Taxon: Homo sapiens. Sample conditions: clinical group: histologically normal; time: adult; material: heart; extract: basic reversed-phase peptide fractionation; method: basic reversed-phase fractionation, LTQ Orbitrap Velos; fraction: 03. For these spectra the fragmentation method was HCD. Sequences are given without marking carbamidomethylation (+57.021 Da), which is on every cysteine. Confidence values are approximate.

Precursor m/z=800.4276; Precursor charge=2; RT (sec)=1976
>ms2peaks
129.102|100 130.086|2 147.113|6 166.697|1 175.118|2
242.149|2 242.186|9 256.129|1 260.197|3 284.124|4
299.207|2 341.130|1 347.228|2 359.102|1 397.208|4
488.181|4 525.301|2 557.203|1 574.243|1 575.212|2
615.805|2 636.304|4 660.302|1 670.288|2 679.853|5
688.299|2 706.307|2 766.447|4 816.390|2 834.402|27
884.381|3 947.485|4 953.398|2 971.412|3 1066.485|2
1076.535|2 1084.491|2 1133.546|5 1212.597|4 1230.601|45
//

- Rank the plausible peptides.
  AGLKPGELPTCESLK
Match confidence: 0.99

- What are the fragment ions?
  y1: 147.113
y2: 260.197
y3: 347.228
y5: 636.304
y7: 834.402
y8: 947.485
y9: 1076.535
y10: 1133.546
y11: 1230.601
y11^2: 615.805
y12^2: 679.853
b3: 242.149
b8: 766.447
y1-H2O: 129.102
y1-NH3: 130.086
y2-H2O: 242.186
y7-H2O: 816.390
y11-H2O: 1212.597
int PGE: 284.124
int GLK: 299.207
int PGEL: 397.208
int PTCE: 488.181
int PTCES: 575.212
int PTCESL: 688.299

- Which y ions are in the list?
  y1, y2, y3, y5, y7, y8, y9, y10, y11 and y12.

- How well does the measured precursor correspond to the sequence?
  The mass error is +4.3 ppm, as the calculated m/z is 800.4242.

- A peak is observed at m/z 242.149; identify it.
  m/z 242.149 = b3; the first 3 residues (AGL), charge 1+.

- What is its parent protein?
  Phosphoglycerate mutase 2 (PGAM2, P15259), residues 143 to 157.